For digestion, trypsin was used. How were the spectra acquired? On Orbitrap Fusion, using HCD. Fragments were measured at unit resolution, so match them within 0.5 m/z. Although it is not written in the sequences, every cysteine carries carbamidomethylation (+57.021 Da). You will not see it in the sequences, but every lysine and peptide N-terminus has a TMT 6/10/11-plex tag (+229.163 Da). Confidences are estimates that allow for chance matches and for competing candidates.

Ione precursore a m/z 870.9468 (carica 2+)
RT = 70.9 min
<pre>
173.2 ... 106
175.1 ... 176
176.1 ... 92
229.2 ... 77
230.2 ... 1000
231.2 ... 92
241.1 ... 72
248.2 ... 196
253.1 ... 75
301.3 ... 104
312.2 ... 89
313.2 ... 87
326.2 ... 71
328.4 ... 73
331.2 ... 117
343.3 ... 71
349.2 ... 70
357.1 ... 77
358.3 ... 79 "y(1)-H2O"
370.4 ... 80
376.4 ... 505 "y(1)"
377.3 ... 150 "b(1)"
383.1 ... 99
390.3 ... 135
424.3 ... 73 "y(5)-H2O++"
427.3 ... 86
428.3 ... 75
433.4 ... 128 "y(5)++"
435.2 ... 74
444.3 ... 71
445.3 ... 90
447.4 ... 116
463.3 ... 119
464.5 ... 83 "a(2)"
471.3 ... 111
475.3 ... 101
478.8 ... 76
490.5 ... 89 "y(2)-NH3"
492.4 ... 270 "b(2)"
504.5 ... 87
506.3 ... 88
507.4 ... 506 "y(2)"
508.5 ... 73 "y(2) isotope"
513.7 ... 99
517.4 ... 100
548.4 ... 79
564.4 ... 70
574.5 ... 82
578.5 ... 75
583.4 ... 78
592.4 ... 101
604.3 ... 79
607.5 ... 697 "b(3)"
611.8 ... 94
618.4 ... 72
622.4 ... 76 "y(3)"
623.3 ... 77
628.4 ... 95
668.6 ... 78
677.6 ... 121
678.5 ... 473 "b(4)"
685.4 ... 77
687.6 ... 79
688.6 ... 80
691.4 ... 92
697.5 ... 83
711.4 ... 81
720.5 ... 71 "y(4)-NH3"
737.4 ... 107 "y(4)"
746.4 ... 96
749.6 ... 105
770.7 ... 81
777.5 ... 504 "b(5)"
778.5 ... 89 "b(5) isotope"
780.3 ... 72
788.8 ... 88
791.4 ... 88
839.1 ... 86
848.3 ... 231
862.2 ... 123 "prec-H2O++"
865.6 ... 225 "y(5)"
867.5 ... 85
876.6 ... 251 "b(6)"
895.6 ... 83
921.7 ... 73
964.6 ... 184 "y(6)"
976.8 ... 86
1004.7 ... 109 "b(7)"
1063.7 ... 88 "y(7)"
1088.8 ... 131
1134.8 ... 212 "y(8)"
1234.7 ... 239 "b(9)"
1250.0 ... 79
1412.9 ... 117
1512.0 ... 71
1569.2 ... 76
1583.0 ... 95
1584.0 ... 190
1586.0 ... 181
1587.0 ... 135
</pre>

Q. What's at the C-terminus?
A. Lysine, written K.

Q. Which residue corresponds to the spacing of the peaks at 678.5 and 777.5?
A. The two peaks differ by 99.0; this matches valine (V), residue mass 99.1.

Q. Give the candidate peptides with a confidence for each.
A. FDDAVVQS(fo)DMK
Certainty: 0.90

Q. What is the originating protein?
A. Heat shock cognate 71 kDa protein (HSPA8, P11142), residues 78 to 88.

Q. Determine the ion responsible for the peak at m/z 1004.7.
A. m/z 1004.7, ion b(7), the first 7 residues (FDDAVVQ), charge 1+.